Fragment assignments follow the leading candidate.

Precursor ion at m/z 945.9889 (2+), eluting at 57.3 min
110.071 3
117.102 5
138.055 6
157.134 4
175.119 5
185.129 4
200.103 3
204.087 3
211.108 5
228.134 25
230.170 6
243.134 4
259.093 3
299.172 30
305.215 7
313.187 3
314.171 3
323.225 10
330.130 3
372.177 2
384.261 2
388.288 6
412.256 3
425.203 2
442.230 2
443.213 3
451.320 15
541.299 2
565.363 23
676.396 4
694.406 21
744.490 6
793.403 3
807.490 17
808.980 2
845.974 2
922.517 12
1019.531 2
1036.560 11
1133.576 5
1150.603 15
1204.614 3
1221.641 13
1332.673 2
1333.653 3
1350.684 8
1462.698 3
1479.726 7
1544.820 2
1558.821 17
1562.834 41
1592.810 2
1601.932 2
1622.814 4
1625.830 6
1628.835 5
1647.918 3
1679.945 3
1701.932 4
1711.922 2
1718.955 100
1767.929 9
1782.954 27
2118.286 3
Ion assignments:
- 299.172: b3
- 228.134: b2
- 565.363: y2
- 694.406: y3
- 807.490: y4
- 451.320: y1
- 1150.603: y7
- 1221.641: y8
- 922.517: y5
- 1036.560: y6
- 1350.684: y9
- 1479.726: y10
- 305.215: cleaved tag
- 1133.576: y7-NH3
- 211.108: b2-NH3
- 676.396: y3-H2O
- 243.134: int. LE
- 157.134: int. AL-CO
- 185.129: int. AL
- 1204.614: y8-NH3
- 314.171: int. ALE
- 200.103: int. QA
- 443.213: int. ALEE
- 259.093: int. EE
- 313.187: int. QAL
- 330.130: int. EEA
- 1333.653: y9-NH3
- 1462.698: y10-NH3
- 412.256: b4
- 372.177: int. LEE
- 1332.673: y9-H2O
- 1592.810: y11
- 442.230: int. QALE
- 384.261: a4
- 541.299: b5
- 1019.531: y6-NH3
Ranking: {"VQALEEANNDLENK[TMTpro]": "secure"}
Modifications: a TMTpro tag on K14
Formula: C73[13C]7H132N20[15N]2O30
Mass error: -1.2 ppm
Matched intensity: 49%
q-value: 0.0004
Protein's organism: Homo sapiens
Measured neutral mass: 1889.963 Da

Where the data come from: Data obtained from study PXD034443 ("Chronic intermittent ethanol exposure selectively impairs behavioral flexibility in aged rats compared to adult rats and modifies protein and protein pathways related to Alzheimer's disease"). Species of origin: Rattus norvegicus. The sample: material: hippocampus; time: young adult (8 weeks old at start); tmt mix: ethanol gavage and water gavage rats; fraction: 3. Protein cleavage by trypsin. Source instrument: Q Exactive HF.